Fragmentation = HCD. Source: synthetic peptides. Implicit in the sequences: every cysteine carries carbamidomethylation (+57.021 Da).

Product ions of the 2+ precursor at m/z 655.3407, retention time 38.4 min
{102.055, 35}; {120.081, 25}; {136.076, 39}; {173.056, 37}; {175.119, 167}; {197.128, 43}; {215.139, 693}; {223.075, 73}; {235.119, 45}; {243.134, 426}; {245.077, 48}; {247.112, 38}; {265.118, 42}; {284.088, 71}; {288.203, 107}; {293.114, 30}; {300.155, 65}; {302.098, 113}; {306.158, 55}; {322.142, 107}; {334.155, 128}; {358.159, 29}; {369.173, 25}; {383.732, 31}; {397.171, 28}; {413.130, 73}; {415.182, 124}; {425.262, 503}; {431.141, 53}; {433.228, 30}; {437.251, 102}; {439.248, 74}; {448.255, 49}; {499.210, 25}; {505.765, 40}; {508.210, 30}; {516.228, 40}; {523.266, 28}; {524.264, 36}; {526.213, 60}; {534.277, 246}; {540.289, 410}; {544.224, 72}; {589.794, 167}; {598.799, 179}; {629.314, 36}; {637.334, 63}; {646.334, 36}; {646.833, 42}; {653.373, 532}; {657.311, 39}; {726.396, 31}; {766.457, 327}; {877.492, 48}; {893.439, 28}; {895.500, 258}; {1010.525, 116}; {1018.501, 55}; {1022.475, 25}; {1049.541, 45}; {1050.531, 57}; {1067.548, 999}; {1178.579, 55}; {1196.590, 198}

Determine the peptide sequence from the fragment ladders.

Precursor m/z 655.3407 at 2+ works out to 1308.667 Da neutral mass.

Series: y; read from: C-terminus; start: water plus a proton (19.018):
y1 175.119: +156.101 = R
y2 288.203: +113.084 = L/I
y3 425.262: +137.059 = H
y4 540.289: +115.027 = D
y5 653.373: +113.084 = L/I
y6 766.457: +113.084 = L/I
y7 895.500: +129.043 = E
y8 1010.525: +115.025 = D
y9 1067.548: +57.023 = G
y10 1196.590: +129.042 = E
From the end of the y ladder to the whole peptide (MH+): 113.08 = L/I

The b series goes from the N-terminus, and its starting value is a proton (1.007):
b2 243.134: +242.127 = a gap that could be E + L/I, or K + N
b3 300.155: +57.021 = G
b4 415.182: +115.027 = D
b5 544.224: +129.042 = E
b6 657.311: +113.087 = L/I
b? 1022.475: +365.164 = residues not identified by this step
Gap from the last b ion to MH+ - H2O: 269.19 = a gap that could be L/I + R

The peptide that matches is LEGDELLDHLR, with a calculated mass of 1308.667 Da. The mass differences alone cannot distinguish L from I.

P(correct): 0.99
Annotated peaks:
immonium E	102.06
int. GD	173.06
y(1)	175.12
a(2)	215.14
b(2)	243.13
int. DE	245.08
int. EGD-H2O	284.09
y(2)	288.20
b(3)	300.16
int. EGD	302.10
int. DEL	358.16
y(6)^2+	383.73
b(4)-H2O	397.17
b(4)	415.18
y(3)	425.26
int. EGDE	431.14
y(7)-H2O^2+	439.25
y(7)^2+	448.26
y(8)^2+	505.77
a(5)	516.23
y(4)-NH3	523.27
b(5)-H2O	526.21
y(9)^2+	534.28
y(4)	540.29
b(5)	544.22
y(10)-H2O^2+	589.79
y(10)^2+	598.80
a(6)	629.31
precursor-H2O^2+	646.33
precursor-NH3^2+	646.83
y(5)	653.37
b(6)	657.31
y(6)	766.46
y(7)-H2O	877.49
y(7)	895.50
y(8)	1010.53
b(9)	1022.48
y(9)-H2O	1049.54
y(9)-NH3	1050.53
y(9)	1067.55
y(10)-H2O	1178.58
y(10)	1196.59